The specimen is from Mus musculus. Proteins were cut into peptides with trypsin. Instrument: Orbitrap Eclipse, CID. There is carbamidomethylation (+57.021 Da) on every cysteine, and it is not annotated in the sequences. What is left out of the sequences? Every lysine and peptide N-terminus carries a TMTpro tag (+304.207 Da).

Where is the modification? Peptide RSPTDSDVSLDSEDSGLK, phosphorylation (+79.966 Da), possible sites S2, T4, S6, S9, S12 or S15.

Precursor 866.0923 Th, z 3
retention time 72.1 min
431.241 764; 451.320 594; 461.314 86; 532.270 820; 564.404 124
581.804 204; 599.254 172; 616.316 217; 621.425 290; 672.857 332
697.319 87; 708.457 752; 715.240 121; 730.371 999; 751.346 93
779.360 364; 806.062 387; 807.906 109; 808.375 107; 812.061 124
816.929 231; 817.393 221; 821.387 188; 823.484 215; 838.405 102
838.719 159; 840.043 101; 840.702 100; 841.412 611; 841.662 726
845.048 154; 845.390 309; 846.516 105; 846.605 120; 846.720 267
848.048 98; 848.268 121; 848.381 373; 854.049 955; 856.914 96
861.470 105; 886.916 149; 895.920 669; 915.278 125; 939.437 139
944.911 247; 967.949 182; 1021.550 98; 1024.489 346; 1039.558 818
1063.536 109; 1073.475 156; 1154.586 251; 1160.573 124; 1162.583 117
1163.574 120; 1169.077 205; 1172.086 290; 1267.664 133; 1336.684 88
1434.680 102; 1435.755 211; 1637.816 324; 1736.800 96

Fits S9, not S6: b7++ at 532.270, b8++ at 581.804 and b7 at 1063.536. Agreement with b11++ at 779.360, y7 at 1039.558 and y8 at 1154.586 is found for S9 but not for S12. Evidence: b5++ at 431.241, b7++ at 532.270 and b8++ at 581.804. Fits S9. Does not fit T4. Site assignment: S9 (RSPTDSDVS(ph)LDSEDSGLK).

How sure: confident, 99%
Assignments: {"y1": 451.320, "y2": 564.404, "y3": 621.425, "y4": 708.457, "y5": 823.484, "y7": 1039.558, "y8": 1154.586, "y9": 1267.664, "b1": 461.314, "b5": 861.470, "b5++": 431.241, "b7": 1063.536, "b7++": 532.270, "b8++": 581.804, "b11++": 779.360, "b14++": 944.911, "b17++": 1073.475, "y7-H2O": 1021.550, "y10-H3PO4": 1336.684, "y11-H3PO4": 1435.755, "y13-H3PO4": 1637.816, "b9-H3PO4++": 616.316, "b10-H3PO4++": 672.857, "b11-H3PO4++": 730.371, "b13-H3PO4++": 838.405, "b14-H3PO4++": 895.920, "b15-H3PO4++": 939.437, "b16-H3PO4++": 967.949, "b17-H3PO4++": 1024.489}